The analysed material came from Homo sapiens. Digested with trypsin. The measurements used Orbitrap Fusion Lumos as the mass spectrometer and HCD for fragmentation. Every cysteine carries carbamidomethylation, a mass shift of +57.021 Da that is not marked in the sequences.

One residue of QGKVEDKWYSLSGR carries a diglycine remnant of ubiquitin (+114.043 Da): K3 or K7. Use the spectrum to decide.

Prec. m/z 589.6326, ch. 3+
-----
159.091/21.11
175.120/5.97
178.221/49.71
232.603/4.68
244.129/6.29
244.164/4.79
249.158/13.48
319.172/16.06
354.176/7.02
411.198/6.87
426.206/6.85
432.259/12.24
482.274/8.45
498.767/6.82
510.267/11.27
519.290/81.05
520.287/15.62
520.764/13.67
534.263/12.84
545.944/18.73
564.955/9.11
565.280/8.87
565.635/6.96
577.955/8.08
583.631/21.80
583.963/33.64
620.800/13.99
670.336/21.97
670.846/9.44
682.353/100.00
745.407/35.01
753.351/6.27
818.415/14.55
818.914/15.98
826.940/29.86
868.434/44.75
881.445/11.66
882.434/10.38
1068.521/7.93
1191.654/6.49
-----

The modification must be on K3, not on K7, to fit y_8(2+) at 498.767, y_10(2+) at 620.800 and y_11(2+) at 670.336. It sits on K3: QGK(gg)VEDKWYSLSGR.

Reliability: 99%
Interpreted peaks:
y_1	175.12
y_3	319.17
y_4	432.26
y_5	519.29
y_6	682.35
y_7	868.43
y_8(2+)	498.77
y_10(2+)	620.80
y_11(2+)	670.34
y_7-NH3(2+)	426.21
b_3-NH3	411.20
b_4-NH3	510.27
b_6-H2O	753.35
b_7-H2O	881.45
b_7-NH3	882.43
b_8-NH3	1068.52
b_8-H2O(2+)	534.26
precursor-H2O(3+)	583.63
precursor-NH3(3+)	583.96
internal DK	244.13
internal KWYS	565.28
immonium W	159.09